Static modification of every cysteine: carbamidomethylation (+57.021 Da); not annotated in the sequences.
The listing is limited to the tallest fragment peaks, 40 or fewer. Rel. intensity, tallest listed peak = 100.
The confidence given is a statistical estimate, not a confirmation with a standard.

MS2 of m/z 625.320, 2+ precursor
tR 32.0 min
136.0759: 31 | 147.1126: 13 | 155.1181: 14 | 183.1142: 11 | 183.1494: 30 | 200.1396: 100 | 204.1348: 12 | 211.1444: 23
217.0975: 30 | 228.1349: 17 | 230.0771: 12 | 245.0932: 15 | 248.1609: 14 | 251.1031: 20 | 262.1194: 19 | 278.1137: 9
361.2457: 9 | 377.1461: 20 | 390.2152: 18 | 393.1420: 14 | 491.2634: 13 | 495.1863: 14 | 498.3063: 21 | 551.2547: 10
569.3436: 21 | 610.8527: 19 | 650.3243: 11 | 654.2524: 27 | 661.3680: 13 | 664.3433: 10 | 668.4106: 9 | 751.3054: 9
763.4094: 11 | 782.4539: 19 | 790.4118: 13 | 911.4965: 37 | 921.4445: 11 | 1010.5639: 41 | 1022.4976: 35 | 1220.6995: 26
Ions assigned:
147.1126,y1
204.1348,y2
390.2152,y3
491.2634,y4
661.3680,y6
790.4118,y7
921.4445,y8
1022.4976,y9
228.1349,b2
200.1396,a2
Sequence: NITMEGLTWGK, probability 99%
Modifications: none | Formula: C55H88N14O17S | Intensity explained: 31% | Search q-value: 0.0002 | Neutral mass: 1248.625 Da | Order taken from the database: N1-I2, G6-L7
Looks chimeric with: FNDYNPLVENVAHITK, 3+, precursor 625.32. Ions: y2 248.1609, b2 262.1194, y3 361.2457, b3 377.1461, y4 498.3063, y5 569.3436, b5 654.2524, y6 668.4106, b6 751.3054, y7 782.4539, y8 911.4965, y9 1010.5639, y11 1220.6995

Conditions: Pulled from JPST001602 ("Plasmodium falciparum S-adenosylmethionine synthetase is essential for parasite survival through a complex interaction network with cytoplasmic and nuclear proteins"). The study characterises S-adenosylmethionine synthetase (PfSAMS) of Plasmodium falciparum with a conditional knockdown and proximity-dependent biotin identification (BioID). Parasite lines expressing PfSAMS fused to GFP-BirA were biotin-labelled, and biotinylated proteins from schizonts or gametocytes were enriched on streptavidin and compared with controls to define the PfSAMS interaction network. Sample conditions: organism: Plasmodium falciparum; strain: NF54; extract: streptavidin pull-down of biotinylated proteins; method: nanoLC-MS/MS Orbitrap Exploris 480 DDA positive mode. The protease used was trypsin. Frag. method: HCD.